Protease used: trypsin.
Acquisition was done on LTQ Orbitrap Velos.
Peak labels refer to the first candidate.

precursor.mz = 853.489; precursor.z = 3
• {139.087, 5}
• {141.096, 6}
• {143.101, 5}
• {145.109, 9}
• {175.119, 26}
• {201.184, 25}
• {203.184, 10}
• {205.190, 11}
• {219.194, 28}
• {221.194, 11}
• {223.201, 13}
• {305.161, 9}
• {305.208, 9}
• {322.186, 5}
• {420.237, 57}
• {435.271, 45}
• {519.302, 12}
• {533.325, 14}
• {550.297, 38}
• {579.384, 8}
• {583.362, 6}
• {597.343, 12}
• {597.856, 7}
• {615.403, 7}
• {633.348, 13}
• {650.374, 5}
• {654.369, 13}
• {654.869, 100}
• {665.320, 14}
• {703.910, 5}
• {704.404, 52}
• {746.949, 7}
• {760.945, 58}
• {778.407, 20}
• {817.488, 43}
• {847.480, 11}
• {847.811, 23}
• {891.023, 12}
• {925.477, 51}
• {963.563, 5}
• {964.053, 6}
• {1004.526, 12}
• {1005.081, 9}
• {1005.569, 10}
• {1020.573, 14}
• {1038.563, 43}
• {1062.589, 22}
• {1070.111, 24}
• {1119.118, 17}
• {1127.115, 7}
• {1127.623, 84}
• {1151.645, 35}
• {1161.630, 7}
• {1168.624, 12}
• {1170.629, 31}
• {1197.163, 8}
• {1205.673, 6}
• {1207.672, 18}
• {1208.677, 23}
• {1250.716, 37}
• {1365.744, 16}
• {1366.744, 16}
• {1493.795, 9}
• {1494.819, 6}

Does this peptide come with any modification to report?
Yes. The peptide carries the following: an iTRAQ 8-plex tag on the N-terminus, an iTRAQ 8-plex tag on K4 and deamidation on N13.

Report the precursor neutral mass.
Computed: 2557.445 Da. Method: (m/z − 1.00728) × 3.

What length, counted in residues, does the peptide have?
Residue count: 16.

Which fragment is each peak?
  175.119 y1 +R
  322.186 y2 +F
  435.271 y3 +I
  550.297 y4 +N[+0.9840]
  665.320 y5 +D
  778.407 y6 +I
  925.477 y7 +F
  1038.563 y8 +L
  1151.645 y9 +L
  1250.716 y10 +V
  1365.744 y11 +D
  1493.795 y12 +Q
  963.563 y13++ +K[+304.2054]
  1020.573 y14++ +N
  1070.111 y15++ +V
  420.237 b1 +[+304.2054]-D
  519.302 b2 +V
  633.348 b3 +N
  533.325 b4++ +K[+304.2054]
  654.869 b6++ +QD
  704.404 b7++ +V
  760.945 b8++ +L
  817.488 b9++ +L
  891.023 b10++ +F
  1005.081 b12++ +ID
  1062.589 b13++ +N[+0.9840]
  1119.118 b14++ +I
  305.161 y2-NH3
  847.480 prec-H2O+++
  847.811 prec-NH3+++
  1366.744 y11 isotope

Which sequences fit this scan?
[+304.2054]-DVNK[+304.2054]QDVLLFIDN[+0.9840]IFR (confidence 0.99)

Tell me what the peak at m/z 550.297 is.
What appears at m/z 550.297 is y4, namely the last 4 residues (NIFR), charge 1+.